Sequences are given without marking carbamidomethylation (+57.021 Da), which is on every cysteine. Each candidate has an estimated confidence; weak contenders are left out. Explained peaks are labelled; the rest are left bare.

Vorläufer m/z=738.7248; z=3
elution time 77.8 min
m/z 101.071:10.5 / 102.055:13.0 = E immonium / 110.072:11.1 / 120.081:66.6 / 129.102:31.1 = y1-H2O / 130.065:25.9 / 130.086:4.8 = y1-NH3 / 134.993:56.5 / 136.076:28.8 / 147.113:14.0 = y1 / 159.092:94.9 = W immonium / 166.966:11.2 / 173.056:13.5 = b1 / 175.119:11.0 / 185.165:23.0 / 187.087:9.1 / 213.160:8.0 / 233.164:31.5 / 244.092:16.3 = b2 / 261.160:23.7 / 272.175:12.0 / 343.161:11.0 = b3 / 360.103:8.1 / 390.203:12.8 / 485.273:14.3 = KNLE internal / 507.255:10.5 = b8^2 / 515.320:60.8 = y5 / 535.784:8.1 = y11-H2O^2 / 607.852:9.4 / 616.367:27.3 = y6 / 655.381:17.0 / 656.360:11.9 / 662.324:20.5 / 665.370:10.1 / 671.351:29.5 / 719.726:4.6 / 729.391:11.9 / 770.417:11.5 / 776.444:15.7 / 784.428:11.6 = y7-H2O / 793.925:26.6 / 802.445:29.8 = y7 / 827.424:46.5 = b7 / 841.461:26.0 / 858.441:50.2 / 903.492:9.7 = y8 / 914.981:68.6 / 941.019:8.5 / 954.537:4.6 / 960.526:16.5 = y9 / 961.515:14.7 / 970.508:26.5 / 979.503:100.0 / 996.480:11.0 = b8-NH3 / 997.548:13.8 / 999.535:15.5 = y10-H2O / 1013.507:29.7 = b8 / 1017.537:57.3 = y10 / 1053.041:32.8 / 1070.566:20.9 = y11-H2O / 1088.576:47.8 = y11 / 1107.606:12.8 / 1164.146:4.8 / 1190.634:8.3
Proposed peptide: (+43.01)-EAVKNLEWIAGGTWTPSALK
Certainty: very strong
PTMs: carbamylation on the N-terminus; Formula: C101H156N26O30; Theoretical neutral mass: 2213.1481 Da; Mass error: +2.0 ppm; From protein: Collagen alpha-2(VI) chain (COL6A2, P12110); Taxon: Homo sapiens; Precursor neutral mass: 2213.153 Da; Residues the ladder does not order: K4-E7, P16-L19

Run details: The sample originates from Homo sapiens. The sample: run type: fraction series; material: ureter tissue; clinical group: healthy; extract: whole tissue protein extract, OFFGel isoelectric focusing prefractionation, tryptic digest; method: Q Exactive, 120 min reversed-phase gradient, DDA; fraction: OFFGel fraction 6. The protein sample was treated with trypsin for digestion. Fragmentation method: HCD.